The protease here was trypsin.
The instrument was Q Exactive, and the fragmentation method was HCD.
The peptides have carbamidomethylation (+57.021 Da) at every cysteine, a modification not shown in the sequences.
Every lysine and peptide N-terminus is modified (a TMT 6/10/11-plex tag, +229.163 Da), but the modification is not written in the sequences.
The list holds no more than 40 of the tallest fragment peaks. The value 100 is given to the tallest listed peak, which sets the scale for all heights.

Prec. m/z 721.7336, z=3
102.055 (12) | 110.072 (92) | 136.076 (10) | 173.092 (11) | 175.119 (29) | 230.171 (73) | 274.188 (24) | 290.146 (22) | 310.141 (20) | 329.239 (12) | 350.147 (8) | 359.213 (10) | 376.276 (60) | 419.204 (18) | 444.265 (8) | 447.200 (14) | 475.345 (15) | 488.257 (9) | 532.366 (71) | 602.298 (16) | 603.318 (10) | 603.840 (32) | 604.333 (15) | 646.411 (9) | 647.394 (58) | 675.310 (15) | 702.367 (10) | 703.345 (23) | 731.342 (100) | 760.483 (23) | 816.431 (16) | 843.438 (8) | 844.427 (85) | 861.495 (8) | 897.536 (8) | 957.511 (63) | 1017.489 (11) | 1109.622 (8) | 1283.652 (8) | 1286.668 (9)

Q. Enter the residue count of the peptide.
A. 15 residues long.

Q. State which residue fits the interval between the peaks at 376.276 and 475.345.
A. It works out to 99.069, which fits valine (V) (residue mass 99.068).

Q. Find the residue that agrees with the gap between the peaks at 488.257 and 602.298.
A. For a gap of 114.041, the match is asparagine (N), with residue mass 114.043.

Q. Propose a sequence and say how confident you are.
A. {"EENEILPPDHLN(deam)GVK": 0.99}

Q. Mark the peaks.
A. {"b4": 731.342, "immonium H": 110.072, "b5": 844.427, "intact tag": 230.171, "y3": 532.366, "b6": 957.511, "y1": 376.276, "y4": 647.394, "y9^2": 603.840, "a4": 703.345, "y5": 760.483, "internal PPD": 310.141, "b3": 602.298, "a5": 816.431, "y2": 475.345, "internal PPDHLN(deam)": 675.310, "internal PPDH": 447.200, "immonium E": 102.055, "b1": 359.213, "b2": 488.257, "internal PDH": 350.147, "y8": 1109.622, "y6": 897.536}

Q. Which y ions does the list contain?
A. y1, y2, y3, y4, y5, y6, y8 and y9.